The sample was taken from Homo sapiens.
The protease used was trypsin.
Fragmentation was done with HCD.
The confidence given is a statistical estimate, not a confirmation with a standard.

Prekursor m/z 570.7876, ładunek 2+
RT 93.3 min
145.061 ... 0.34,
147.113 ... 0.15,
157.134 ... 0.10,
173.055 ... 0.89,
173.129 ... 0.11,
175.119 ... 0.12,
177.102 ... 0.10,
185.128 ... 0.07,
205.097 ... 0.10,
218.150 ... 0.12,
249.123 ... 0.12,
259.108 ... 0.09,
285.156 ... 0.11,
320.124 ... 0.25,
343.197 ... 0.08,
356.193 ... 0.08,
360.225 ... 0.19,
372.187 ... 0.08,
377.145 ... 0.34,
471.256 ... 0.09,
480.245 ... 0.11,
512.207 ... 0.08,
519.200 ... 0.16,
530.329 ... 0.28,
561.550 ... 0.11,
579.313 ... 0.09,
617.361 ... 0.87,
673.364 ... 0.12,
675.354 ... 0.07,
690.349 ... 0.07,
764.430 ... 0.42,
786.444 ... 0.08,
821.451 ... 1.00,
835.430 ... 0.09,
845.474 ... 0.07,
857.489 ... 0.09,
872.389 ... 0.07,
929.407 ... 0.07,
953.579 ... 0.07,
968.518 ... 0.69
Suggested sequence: [Carbamyl]-EFGFSGLNVK (almost certain)
Modified residues: carbamylation on the N-terminus; Molecular formula: C52H77N13O16; Intensity explained: 73%; Cleavages seen: 7 of 9; Protein's organism: Homo sapiens; Residues the ladder does not order: G6-L7, N8-V9
Fragment assignments:
y8	821.45
b1	173.06
y6	617.36
y9	968.52
y7	764.43
a1	145.06
b3	377.15
y5	530.33
b2	320.12
y3	360.23
y1	147.11
internal GLN	285.16
internal FG-CO	177.10
internal FG	205.10
y3-NH3	343.20
internal SGLN	372.19